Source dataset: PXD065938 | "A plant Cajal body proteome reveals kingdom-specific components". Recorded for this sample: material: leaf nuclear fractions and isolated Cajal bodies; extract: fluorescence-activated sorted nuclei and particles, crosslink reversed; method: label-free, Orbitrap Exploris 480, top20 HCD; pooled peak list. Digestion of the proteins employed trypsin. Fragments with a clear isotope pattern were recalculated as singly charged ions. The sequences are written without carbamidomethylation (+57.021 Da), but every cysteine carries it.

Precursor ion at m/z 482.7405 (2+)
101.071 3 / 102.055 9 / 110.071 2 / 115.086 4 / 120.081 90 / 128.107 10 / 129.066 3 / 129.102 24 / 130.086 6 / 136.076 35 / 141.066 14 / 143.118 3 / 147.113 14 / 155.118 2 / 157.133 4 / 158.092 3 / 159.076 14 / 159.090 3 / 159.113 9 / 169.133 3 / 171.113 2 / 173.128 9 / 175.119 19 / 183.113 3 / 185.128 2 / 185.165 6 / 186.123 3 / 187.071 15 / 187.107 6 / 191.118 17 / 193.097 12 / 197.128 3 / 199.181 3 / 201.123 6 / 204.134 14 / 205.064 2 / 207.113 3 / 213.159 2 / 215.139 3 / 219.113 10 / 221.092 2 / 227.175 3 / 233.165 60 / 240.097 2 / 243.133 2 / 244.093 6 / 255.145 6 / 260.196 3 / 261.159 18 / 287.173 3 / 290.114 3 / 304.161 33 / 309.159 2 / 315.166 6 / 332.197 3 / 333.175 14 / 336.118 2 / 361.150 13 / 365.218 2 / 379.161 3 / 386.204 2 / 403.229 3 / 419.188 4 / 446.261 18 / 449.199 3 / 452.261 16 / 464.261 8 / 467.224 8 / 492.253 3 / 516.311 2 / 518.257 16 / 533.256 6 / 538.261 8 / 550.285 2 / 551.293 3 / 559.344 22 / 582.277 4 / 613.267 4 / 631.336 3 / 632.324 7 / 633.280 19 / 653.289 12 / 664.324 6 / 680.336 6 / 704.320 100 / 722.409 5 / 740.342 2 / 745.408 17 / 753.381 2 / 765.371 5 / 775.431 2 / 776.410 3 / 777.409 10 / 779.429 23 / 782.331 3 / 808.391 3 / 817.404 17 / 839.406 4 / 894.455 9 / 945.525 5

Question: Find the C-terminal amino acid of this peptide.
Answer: R (arginine).

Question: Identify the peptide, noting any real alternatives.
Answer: FLADVDER (confidence 99%)

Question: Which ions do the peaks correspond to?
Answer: 102.055 imm. E; 120.081 imm. F; 158.092 y1-NH3; 175.119 y1; 233.165 a2; 261.159 b2; 304.161 y2; 332.197 b3; 419.188 y3; 518.257 y4; 633.280 y5; 704.320 y6; 817.404 y7

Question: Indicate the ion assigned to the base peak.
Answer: m/z 704.320 is assigned as y6, that is, the last 6 residues (ADVDER), charge 1+.